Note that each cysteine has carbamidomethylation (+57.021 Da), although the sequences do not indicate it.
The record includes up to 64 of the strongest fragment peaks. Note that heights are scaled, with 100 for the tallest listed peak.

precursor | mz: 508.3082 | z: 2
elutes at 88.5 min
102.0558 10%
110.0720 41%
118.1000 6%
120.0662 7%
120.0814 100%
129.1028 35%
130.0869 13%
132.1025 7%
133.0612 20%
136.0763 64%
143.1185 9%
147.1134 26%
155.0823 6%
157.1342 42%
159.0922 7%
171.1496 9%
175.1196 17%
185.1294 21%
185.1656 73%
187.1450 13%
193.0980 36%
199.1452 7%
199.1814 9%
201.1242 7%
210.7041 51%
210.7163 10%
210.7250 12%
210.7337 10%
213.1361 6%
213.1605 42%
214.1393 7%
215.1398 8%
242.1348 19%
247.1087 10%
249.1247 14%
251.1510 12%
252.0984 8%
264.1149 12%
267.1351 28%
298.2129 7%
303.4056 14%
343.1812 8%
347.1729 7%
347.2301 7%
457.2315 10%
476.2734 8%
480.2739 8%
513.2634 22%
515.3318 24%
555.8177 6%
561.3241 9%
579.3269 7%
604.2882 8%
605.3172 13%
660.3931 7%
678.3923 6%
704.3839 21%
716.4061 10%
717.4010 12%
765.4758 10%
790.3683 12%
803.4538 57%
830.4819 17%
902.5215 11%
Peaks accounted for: y_1 (147.1134), y_3 (347.2301), y_4 (476.2734), y_5 (605.3172), y_6 (704.3839), y_7 (803.4538), y_8 (902.5215), b_2 (213.1605), y_1-H2O (129.1028), y_1-NH3 (130.0869), a_2 (185.1656), internal VVV (298.2129), internal VVEE (457.2315), imm(E) (102.0558)
Best hit: IVVVEELSK (near certain)
Modifications: none
Molecular formula: C46H82N10O15
Precursor error: +5.6 ppm
Intensity explained: 29%
Bonds covered: 7 of 8
Observed mass: 1014.602 Da
Termini: one end was not made by the enzyme
Order not shown by the fragments: L7-S8

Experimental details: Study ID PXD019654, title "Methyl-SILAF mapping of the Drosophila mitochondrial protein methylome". The sample was obtained from Drosophila melanogaster. Larvae grown on holidic food with light or isotope-labelled serine; total larval proteins reduced, alkylated, trypsin-digested, desalted on C18; LC-MS/MS on Q Exactive HF. Enzymatic digestion was performed using trypsin. Fragmented using HCD.